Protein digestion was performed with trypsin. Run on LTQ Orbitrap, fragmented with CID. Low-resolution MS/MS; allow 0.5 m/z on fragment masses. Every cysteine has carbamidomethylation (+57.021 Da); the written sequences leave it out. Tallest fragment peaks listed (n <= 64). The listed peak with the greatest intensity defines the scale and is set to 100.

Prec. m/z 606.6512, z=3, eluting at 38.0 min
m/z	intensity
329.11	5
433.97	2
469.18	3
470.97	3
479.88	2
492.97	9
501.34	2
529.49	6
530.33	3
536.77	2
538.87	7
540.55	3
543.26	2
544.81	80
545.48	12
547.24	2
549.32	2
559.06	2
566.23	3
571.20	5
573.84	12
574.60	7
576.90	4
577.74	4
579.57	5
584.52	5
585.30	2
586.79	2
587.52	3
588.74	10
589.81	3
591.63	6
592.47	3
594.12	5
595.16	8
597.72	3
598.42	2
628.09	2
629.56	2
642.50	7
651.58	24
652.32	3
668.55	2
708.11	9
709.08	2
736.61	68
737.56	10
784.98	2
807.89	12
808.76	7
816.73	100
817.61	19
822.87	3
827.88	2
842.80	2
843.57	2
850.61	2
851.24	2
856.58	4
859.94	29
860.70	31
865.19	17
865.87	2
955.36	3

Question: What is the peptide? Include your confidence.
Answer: VSCGIEDAEDLVAALKK - confident

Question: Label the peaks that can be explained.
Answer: y(6) 629.56, y(12)^2 651.58, y(13)^2 +I 708.11, y(14)^2 +G 736.61, y(15)^2 +C 816.73, y(15)^3 544.81, y(16)^2 +S 859.94, y(16)^3 573.84, b(11)^2 595.16, y(15)-NH3^2 or y(15)-H2O^2 807.89

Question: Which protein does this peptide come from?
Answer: plant cystathionine gamma-synthase (Tb09.211.3330, Q38DH3), residues 422 to 438.